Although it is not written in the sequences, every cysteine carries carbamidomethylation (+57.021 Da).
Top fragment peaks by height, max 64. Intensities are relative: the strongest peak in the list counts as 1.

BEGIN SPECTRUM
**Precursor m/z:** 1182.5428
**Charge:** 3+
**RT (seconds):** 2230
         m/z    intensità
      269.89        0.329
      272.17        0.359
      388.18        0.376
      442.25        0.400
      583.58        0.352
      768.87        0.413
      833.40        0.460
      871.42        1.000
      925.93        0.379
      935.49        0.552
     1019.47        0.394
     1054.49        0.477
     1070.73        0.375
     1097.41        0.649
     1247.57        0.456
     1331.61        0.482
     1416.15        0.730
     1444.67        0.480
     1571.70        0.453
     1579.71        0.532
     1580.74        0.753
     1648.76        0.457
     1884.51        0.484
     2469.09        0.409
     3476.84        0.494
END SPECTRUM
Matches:
1) ASAASPSSGPAPAGAASNQDADQPAEPRDPASSQEPR (60%)
2) none of these (40%)
Matched peaks:
ion	m/z
y2	272.17
b5	388.18
y14²⁺	768.87
y8	871.42
y17²⁺	925.93
y24²⁺	1247.57
y26²⁺	1331.61
y32²⁺	1579.71
b19	1580.74

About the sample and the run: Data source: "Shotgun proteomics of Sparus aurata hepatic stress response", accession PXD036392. The sample was taken from Sparus aurata. Sample conditions: material: liver; trial: overcrowding; time: 54 days. The proteins had been digested by trypsin. MS used: Q Exactive.